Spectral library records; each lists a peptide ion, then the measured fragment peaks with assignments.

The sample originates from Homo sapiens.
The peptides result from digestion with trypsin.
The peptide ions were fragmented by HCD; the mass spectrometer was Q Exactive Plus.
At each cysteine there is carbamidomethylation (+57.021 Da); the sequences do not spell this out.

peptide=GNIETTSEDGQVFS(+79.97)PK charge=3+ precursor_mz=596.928
101.07 173 imm Q
102.06 284 imm E
110.07 431
120.08 321 imm F
127.05 238
129.10 869 y1-H2O+
130.09 149 y1-NH3+
155.05 217 b2-NH3+
157.10 172 y3-H3PO4++
167.08 141
172.07 872 b2+
175.12 356
183.11 145
183.15 131
185.09 208
189.09 152 int TS
199.07 149 int SE-H2O
217.08 182 int SE
226.15 349 y2-H2O+
240.13 371
243.13 128 int IE
244.17 428 y2+
257.16 133 a3+
272.17 173
285.13 182
285.16 194 b3+
304.16 215
306.70 191
313.19 316 y3-H3PO4+
411.16 171 y3+
460.26 999 y4-H3PO4+
558.23 230 y4+
559.32 382 y5-H3PO4+
582.83 627
588.31 170
657.30 366 y5+
744.40 173 y7-H3PO4+
765.47 477
842.38 155 y7+
859.44 188 y8-H3PO4+
Estimated confidence: 99%

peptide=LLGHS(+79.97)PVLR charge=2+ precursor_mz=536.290
101.07 139
102.06 69
110.07 242 imm H
120.08 72
129.10 340
130.09 70
136.08 121
143.12 76
147.11 69
167.06 101
167.09 72 int GH-CO
173.13 72
175.12 433 y1+
187.14 999
195.09 129 int GH
199.18 337 a2+
215.14 108
227.18 70 b2+
252.08 71
264.11 101
272.17 68
288.20 235 y2+
299.06 450
345.71 233 y6-H3PO4++
357.66 129
374.22 129 y7-H3PO4++
383.22 71
394.69 245 y6++
415.04 97
423.21 355 y7++
430.76 121 y8-H3PO4++
479.75 167 y8++
484.32 489 y4+
487.30 83 p-H3PO4++
496.31 89
553.35 225 y5-H3PO4+
714.32 347
740.34 107
747.43 312 y7-H3PO4+
758.35 279
Estimated confidence: 99%

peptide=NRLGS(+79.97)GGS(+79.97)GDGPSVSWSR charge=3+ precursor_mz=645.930
127.09 70 int GP-CO
129.10 136
136.08 134
155.08 83 int GP
167.08 74 int PS-H2O
169.13 64
175.12 121 y1+
185.09 75 int PS
224.10 61
254.12 90 b2-NH3+
262.15 139 y2+
271.15 106 b2+
352.18 98 y6-H2O++
361.69 169
375.68 71
384.24 76 b3+
409.71 350 y7++
433.20 222
448.23 254 y3+
452.71 80
461.71 172
487.23 112
503.79 61
535.26 999 y4+
535.74 230
544.75 141
567.30 82 b6-H3PO4+
571.28 81
574.61 83
634.33 344 y5+
721.36 431 y6+
722.38 92
750.36 61
755.39 200
818.42 282 y7+
865.39 244
875.44 147 y8+
922.41 249
963.37 94 b10-H3PO4+
1020.39 93 b11-H3PO4+
Estimated confidence: 99%